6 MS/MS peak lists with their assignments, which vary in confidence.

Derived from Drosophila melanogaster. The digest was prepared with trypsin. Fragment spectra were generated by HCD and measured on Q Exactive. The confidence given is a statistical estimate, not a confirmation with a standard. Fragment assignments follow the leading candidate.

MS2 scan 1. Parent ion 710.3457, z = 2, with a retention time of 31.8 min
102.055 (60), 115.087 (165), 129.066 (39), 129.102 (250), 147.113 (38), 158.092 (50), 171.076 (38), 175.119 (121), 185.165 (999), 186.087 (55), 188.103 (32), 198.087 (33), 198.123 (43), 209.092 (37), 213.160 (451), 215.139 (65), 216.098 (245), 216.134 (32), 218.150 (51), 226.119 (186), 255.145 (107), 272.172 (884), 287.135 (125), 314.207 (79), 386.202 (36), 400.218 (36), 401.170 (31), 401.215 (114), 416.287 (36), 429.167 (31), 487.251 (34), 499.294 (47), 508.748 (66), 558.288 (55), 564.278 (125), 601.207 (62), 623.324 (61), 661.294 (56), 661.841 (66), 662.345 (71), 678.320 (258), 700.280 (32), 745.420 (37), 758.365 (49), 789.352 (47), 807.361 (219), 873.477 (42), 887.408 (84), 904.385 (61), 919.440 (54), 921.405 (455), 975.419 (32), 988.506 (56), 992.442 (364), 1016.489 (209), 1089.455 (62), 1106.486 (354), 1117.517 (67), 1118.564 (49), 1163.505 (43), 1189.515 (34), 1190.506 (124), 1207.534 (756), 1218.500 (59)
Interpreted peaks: no ion series assigned
Rank 1: not identified

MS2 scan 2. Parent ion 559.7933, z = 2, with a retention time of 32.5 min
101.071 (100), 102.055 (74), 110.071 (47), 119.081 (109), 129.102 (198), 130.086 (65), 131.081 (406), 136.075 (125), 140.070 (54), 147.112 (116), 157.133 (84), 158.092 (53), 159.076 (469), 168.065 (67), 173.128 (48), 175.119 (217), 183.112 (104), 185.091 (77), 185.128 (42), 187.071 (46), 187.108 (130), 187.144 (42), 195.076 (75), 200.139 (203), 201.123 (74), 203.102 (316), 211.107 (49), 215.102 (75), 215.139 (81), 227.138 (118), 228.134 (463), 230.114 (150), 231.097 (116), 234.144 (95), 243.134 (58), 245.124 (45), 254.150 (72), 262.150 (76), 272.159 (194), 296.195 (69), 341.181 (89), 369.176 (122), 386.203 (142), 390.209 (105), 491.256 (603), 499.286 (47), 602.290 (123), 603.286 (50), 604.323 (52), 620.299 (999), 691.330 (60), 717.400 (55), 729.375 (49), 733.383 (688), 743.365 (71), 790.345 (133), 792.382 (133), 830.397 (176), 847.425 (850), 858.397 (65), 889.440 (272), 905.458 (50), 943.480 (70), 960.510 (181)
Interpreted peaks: no ion series assigned
Rank 1: none found

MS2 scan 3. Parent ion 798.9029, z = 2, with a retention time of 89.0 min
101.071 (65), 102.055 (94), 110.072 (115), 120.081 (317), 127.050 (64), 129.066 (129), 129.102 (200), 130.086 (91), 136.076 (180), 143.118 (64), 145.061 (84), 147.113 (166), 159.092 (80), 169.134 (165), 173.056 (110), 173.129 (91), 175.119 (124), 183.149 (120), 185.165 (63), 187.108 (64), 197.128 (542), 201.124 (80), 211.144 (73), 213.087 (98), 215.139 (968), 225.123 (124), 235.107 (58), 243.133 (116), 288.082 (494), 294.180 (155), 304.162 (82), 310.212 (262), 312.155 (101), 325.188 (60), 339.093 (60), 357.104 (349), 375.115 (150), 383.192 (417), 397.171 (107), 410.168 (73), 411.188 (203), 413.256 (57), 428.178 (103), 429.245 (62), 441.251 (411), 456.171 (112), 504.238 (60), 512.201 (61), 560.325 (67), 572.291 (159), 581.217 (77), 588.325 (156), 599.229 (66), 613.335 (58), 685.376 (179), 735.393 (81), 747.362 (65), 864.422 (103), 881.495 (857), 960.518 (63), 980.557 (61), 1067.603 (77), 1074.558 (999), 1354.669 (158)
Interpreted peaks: no ion series assigned
Rank 1: no peptide assigned

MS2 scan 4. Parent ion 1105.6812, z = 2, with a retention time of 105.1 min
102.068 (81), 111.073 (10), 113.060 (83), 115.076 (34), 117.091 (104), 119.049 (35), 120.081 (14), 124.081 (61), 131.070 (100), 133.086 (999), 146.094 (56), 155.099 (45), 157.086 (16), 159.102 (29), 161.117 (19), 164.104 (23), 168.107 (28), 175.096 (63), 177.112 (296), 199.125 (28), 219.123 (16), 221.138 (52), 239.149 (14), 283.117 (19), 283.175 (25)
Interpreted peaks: no ion series assigned
Rank 1: unassigned

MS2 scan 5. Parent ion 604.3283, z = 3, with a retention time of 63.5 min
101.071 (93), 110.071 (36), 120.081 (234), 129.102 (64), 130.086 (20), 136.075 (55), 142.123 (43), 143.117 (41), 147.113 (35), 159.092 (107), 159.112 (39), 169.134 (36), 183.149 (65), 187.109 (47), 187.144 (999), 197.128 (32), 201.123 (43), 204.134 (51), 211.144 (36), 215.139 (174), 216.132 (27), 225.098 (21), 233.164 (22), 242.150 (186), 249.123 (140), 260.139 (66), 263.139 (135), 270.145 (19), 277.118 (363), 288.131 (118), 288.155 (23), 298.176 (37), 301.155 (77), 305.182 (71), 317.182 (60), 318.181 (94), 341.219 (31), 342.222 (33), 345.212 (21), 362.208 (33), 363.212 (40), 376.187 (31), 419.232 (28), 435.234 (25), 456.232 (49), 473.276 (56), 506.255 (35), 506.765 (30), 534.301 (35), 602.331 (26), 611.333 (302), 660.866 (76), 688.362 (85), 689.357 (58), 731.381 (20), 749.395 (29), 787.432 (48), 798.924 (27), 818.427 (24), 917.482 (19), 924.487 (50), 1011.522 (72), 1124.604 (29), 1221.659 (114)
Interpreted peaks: no ion series assigned
Rank 1: unknown

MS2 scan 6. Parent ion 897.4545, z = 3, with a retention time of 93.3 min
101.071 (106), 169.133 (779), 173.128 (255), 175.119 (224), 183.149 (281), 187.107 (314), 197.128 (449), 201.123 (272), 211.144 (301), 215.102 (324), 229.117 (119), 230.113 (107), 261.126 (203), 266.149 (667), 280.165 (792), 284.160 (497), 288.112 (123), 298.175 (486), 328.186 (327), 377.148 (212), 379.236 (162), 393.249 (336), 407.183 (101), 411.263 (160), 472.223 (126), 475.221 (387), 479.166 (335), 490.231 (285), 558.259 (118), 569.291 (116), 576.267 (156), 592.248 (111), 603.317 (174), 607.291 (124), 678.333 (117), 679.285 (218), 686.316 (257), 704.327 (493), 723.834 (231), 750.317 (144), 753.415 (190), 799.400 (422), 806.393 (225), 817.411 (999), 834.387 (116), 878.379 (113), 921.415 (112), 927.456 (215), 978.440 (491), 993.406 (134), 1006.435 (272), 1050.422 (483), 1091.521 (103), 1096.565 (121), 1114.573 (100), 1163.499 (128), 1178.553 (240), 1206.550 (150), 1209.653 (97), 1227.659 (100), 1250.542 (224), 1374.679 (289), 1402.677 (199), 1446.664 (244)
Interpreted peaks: no ion series assigned
Rank 1: unknown